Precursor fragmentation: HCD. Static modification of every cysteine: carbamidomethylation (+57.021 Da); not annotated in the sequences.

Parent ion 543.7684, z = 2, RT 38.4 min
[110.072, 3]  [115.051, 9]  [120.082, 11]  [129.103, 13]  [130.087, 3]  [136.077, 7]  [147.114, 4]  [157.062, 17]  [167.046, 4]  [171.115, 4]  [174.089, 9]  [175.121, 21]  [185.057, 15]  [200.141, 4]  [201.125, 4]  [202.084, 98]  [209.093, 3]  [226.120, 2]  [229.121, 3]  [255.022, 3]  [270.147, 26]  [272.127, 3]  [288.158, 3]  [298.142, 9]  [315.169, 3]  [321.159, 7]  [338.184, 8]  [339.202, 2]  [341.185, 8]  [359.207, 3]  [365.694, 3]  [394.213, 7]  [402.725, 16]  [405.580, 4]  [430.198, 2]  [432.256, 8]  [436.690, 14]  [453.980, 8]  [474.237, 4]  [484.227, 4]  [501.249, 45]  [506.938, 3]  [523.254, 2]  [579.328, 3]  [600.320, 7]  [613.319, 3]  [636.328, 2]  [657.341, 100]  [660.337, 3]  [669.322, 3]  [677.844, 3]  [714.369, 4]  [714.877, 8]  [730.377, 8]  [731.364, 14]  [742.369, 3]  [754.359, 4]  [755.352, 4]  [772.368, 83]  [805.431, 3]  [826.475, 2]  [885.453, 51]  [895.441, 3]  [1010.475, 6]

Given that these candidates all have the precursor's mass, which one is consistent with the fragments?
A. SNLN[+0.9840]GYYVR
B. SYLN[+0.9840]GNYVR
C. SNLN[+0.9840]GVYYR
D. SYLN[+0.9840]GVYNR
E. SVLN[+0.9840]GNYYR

The peptide is SNLN[+0.9840]GVYYR (C). Tally of matched b and y ions: 8 for A, 1 for B, 10 for C, 1 for D and 3 for E.

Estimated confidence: firm
Fragment ions: y1 +R (175.121), y2 +Y (338.184), y3 +Y (501.249), y4 +V (600.320), y5 +G (657.341), y6 +N[+0.9840] (772.368), y7 +L (885.453), b2 +SN (202.084), b3 +L (315.169), b4 +N[+0.9840] (430.198), y2-NH3 (321.159), y3-NH3 (484.227), b2-NH3 (185.057), b3-NH3 (298.142), a2 (174.089), internal-LN[+0.9840]-CO (201.125), internal-LN[+0.9840] (229.121), internal-N[+0.9840]GV (272.127), immonium Y (136.077)